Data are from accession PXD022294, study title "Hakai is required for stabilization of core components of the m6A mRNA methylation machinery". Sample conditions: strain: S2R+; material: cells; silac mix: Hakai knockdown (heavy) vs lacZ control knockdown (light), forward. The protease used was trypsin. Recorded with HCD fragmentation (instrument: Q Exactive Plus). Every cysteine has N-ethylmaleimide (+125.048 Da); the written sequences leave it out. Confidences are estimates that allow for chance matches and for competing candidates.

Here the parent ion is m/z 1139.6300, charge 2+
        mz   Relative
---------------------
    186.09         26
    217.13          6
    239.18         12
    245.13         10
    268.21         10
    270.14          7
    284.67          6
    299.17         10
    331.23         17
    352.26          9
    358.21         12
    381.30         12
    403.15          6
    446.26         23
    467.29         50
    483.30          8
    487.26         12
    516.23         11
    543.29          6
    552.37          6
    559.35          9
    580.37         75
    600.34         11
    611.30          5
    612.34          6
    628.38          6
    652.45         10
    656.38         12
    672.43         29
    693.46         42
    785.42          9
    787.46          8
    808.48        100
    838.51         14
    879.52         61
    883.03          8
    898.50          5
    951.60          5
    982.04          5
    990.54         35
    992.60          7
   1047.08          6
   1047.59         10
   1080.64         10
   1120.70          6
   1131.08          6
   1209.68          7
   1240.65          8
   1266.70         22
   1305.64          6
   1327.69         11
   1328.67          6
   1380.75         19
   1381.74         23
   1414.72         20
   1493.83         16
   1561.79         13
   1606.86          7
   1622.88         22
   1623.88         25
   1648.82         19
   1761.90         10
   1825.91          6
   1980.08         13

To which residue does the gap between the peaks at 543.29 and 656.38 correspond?
The match is leucine or isoleucine (L/I): gap 113.09, residue mass 113.08.

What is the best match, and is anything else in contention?
GQLPFIELNGEEIADSAIIIK(+8) (confident, 99%)

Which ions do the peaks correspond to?
186.09 [b2]; 268.21 [y2]; 299.17 [b3]; 358.21 [internal LPF]; 381.30 [y3]; 487.26 [internal PFIE]; 543.29 [b5]; 600.34 [internal PFIEL]; 628.38 [a6]; 652.45 [y6]; 656.38 [b6]; 785.42 [b7]; 838.51 [y8]; 898.50 [b8]; 951.60 [y9]; 982.04 [y18-NH3^2]; 990.54 [y18^2]; 1047.08 [y19^2]; 1047.59 [y19^2+i]; 1080.64 [y10]; 1209.68 [y11]; 1266.70 [y12]; 1380.75 [y13]; 1381.74 [y13+i]; 1493.83 [y14]; 1622.88 [y15]; 1623.88 [y15+i]; 1980.08 [y18]

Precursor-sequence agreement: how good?
The calculated m/z comes out at 1139.6247, for an error of +4.7 ppm.

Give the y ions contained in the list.
y2, y3, y6, y8, y9, y10, y11, y12, y13, y14, y15, y18 and y19.

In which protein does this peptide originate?
Failed axon connections (fax, Q95RI5), residues 152 to 172; the same sequence is also encoded elsewhere (other genes: 1).